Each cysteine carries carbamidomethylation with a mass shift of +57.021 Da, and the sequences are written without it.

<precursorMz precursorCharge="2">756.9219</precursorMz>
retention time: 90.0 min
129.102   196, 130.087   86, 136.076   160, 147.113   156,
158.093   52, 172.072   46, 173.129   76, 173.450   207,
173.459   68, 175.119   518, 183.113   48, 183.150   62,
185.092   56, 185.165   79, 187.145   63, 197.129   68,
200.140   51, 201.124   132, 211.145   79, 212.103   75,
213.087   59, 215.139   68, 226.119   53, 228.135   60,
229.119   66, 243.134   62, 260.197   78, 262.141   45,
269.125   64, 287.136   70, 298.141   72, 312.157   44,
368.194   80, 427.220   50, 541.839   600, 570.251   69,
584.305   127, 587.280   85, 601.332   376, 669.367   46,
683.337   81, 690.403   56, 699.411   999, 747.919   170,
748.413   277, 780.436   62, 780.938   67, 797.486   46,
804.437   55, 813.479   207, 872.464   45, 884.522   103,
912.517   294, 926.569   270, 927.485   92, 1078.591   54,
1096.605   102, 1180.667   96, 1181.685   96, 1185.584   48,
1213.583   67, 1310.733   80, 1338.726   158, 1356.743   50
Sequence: DSLDRLIVPSIER
Chance of being right: 0.99
Precursor error: -1.0 ppm | Explained intensity: 69% | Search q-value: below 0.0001 | From protein: Tex-like protein N-terminal domain protein (HMPREF0397_1448, D5RE13) | Position in protein: 271-283 | Measured neutral mass: 1511.829 Da | Order taken from the database: S2-D4, I7-V8, P9-S10, I11-E12
Identified fragments: y12^2+ at 699.411, y9^2+ at 541.839, y1 at 175.119, y5 at 601.332, b8 at 912.517, precursor-NH3^2+ at 748.413, y8 at 926.569, y7 at 813.479, precursor-H2O^2+ at 747.919, b12 at 1338.726, internal-SL at 201.124, y5-NH3 at 584.305, a8 at 884.522, b10 at 1096.605, y10-NH3 at 1180.667, b5 at 587.280, b6-NH3 at 683.337, a12 at 1310.733, internal-SL-CO at 173.129, b3-H2O at 298.141, y2-NH3 at 287.136, b5-NH3 at 570.251, internal-IE-CO at 215.139, internal-VP at 197.129, internal-LD at 229.119, internal-IE at 243.134, y12-H2O^2+ at 690.403, internal-PS at 185.092, b10-H2O at 1078.591, y1-NH3 at 158.093, internal-PSIE at 427.220, internal-SL-H2O at 183.113

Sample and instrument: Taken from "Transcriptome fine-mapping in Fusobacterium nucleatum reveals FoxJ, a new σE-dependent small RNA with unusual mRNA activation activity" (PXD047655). Sample organism: Fusobacterium nucleatum subsp. nucleatum ATCC 23726. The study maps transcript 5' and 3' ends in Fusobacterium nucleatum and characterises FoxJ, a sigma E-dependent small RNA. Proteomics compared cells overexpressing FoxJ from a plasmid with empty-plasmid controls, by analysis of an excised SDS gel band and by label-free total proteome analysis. Experimental condition: strain: ATCC 23726; material: cells; genome: NZ_CP028109.1. The peptides come from proteins digested with trypsin. Mass spectrometer: Orbitrap Fusion. Fragmentation method: HCD.